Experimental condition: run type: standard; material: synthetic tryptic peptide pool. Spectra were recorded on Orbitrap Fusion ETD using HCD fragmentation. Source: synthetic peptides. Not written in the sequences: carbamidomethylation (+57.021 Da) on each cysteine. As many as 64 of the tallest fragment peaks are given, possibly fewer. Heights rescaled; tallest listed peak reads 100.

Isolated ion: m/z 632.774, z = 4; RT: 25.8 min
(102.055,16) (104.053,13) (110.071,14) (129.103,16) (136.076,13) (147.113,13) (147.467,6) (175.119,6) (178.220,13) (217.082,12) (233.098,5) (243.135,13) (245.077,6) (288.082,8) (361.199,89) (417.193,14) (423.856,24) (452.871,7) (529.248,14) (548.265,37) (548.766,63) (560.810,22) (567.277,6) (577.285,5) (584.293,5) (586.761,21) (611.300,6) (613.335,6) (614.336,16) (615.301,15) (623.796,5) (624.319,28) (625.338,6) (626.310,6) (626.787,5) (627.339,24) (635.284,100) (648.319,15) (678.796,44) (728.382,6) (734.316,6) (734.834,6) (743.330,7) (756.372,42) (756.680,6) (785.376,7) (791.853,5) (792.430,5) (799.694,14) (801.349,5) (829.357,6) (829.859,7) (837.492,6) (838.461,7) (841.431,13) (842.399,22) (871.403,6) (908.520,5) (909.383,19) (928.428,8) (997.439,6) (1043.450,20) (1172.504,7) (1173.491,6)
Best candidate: MERPLEN[+0.9840]GDESPDSQGHATDWR (prob. 98%)
Molecular formula: C103H154N32O41S | Matched intensity: 65%
Ions assigned: 175.119: y1, 361.199: y2, 577.285: y4, 648.319: y5, 785.376: y6, 842.399: y7, 529.248: y9^2+, 635.284: y11^2+, 423.856: y11^3+, 452.871: y12^3+, 743.330: y13^2+, 829.357: y15^2+, 756.680: y20^3+, 799.694: y21^3+, 417.193: b3, 627.339: b5, 756.372: b6, 871.403: b7, 928.428: b8, 1043.450: b9, 1172.504: b10, 586.761: b10^2+, 678.796: b12^2+, 626.787: y11-NH3^2+, 734.316: y13-H2O^2+, 734.834: y13-NH3^2+, 791.853: y14-H2O^2+, 233.098: a2, 728.382: a6, 217.082: internal ES, 243.135: internal LE, 245.077: internal EN[+0.9840], 288.082: internal N[+0.9840]GD, 102.055: imm. E, 104.053: imm. M, 110.071: imm. H, 829.859: y15^2+ isotope, 1173.491: b10 isotope